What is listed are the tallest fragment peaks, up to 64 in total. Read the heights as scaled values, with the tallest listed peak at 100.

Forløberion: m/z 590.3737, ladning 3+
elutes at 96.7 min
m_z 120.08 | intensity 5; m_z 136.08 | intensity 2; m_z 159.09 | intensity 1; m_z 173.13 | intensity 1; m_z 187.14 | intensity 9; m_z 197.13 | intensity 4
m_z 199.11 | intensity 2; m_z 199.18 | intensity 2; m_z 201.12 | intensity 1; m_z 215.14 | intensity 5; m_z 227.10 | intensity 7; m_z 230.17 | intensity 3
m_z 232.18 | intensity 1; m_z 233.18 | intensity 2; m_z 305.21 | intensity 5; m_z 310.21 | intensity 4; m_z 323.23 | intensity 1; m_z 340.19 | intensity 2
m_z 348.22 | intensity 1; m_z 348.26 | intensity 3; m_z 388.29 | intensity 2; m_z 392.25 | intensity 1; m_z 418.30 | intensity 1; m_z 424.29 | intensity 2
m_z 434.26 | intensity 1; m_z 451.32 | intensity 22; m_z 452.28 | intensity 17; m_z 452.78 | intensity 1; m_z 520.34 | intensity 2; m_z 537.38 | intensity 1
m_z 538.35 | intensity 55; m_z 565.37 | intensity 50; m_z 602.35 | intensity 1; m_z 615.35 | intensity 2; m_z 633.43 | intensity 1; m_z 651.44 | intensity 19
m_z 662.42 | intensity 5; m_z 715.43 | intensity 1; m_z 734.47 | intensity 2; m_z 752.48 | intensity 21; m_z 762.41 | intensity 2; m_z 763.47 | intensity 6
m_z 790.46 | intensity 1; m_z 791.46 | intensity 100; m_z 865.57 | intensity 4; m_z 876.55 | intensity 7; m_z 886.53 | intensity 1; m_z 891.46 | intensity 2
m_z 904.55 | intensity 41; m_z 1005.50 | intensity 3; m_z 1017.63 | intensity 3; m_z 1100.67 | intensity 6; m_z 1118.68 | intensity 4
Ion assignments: y1 = 451.32, y2 = 538.35, y3 = 651.44, y4 = 752.48, y5 = 865.57, b1 = 452.28, b2 = 565.37, b3 = 662.42, b4 = 791.46, b5 = 904.55, b6 = 1017.63, b7 = 1118.68, y2-H2O = 520.34, y3-H2O = 633.43, y4-H2O = 734.47, b5-H2O = 886.53, b7-H2O = 1100.67, a1 = 424.29, a4 = 763.47, a5 = 876.55, internal-LS-CO = 173.13, internal-IT-CO = 187.14, internal-IT-H2O = 197.13, internal-PE-CO = 199.11, internal-LS = 201.12, internal-IT = 215.14, internal-PE = 227.10, internal-LPE = 340.19, Imm-F = 120.08, cleaved tag = 305.21
Leading candidate: [TMTpro]-FLPEIITLSK[TMTpro]
Confidence in the match: almost certain
Mods: a TMTpro tag on the N-terminus and a TMTpro tag on K10; Explained intensity: 91%; Bonds covered: 9 of 9; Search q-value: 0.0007; Neutral mass: 1768.099 Da; Residues whose order the peaks leave open: none

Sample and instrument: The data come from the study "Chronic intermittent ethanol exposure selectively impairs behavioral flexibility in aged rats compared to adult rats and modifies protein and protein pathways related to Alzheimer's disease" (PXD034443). Organism: Rattus norvegicus. Experimental condition: material: hippocampus; time: aged (70 weeks old at start); tmt mix: ethanol gavage and water gavage rats; fraction: 21. The digestion used trypsin. The instrument used was Q Exactive HF.